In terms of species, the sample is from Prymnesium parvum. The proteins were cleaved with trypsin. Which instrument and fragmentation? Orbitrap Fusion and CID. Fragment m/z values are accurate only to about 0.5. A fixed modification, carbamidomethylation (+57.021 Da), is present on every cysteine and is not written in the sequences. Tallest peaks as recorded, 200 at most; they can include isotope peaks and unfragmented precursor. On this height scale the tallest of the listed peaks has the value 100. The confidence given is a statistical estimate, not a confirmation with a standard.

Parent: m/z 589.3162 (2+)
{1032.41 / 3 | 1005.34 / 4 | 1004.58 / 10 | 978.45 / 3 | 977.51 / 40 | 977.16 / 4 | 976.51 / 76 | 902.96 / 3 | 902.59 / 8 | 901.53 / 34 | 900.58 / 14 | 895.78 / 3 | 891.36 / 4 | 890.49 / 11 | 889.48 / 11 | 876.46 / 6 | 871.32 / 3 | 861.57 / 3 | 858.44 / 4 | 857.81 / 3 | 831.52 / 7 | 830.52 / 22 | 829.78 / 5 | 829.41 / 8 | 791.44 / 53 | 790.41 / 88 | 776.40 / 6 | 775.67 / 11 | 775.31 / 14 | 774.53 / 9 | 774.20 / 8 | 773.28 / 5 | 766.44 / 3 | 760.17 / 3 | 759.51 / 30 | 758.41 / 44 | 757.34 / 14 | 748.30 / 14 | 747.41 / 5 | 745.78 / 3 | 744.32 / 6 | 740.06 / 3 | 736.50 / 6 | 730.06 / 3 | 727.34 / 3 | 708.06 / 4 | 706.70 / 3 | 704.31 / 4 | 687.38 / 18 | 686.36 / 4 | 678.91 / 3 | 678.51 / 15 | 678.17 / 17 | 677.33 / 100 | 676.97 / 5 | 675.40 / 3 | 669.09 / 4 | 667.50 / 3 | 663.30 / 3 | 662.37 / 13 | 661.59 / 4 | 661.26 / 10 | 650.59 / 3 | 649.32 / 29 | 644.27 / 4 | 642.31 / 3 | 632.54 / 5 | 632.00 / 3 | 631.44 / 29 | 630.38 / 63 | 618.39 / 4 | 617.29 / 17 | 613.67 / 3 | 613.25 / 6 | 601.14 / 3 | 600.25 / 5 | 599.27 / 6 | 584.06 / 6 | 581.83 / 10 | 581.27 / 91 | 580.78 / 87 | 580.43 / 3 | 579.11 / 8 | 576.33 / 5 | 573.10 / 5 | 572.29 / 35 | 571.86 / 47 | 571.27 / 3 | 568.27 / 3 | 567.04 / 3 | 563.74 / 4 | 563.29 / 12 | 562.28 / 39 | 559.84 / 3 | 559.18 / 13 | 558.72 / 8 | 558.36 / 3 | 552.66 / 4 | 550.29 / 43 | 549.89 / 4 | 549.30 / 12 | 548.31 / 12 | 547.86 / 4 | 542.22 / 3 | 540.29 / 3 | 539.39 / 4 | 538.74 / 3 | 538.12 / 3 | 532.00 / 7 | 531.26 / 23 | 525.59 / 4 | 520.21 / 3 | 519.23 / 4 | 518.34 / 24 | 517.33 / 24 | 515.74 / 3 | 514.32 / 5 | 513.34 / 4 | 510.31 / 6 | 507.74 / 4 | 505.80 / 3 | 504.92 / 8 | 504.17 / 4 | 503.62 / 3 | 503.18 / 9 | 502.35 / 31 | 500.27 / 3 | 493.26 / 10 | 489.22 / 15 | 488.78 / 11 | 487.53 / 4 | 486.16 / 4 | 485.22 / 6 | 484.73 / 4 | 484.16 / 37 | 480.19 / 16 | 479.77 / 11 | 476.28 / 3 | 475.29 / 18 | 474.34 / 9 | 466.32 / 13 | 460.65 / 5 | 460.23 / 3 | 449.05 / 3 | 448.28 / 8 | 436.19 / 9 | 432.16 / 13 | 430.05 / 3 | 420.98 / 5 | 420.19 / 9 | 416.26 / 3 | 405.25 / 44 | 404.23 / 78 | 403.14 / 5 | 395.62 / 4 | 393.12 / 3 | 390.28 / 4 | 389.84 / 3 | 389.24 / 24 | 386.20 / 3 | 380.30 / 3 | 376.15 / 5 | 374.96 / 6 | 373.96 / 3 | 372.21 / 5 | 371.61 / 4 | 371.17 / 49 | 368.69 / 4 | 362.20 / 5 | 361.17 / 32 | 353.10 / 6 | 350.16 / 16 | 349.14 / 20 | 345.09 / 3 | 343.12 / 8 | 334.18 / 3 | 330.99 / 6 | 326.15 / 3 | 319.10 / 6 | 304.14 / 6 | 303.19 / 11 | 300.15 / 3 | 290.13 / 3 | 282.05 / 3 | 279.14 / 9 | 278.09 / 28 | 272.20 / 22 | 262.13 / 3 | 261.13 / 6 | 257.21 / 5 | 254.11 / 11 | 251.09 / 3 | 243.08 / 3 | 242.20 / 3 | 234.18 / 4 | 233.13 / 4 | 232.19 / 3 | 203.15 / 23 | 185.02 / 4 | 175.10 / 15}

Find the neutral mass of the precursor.
Neutral mass: 1176.618 Da; formula: (m/z − 1.00728) × 2.

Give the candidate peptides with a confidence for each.
YNAAQLITQR (confident)

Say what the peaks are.
y1 = 175.10; y2 = 303.19; y3 = 404.23; y4 = 517.33; y5 = 630.38; y6 = 758.41; y8 = 900.58; b2 = 278.09; b3 = 349.14; b4 = 420.19; b5 = 548.31; b6 = 661.26; b7 = 774.53; b4-NH3 = 403.14; b5-NH3 = 531.26; b6-NH3 = 644.27; b7-NH3 = 757.34; b8-NH3 = 858.44; p-NH3²⁺ = 581.27; y5 M+1 = 631.44

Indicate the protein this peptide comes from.
Prohibitin (AB1Y20_017888, A0AB34JQD7), residues 155 to 164.

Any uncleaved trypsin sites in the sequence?
None were missed.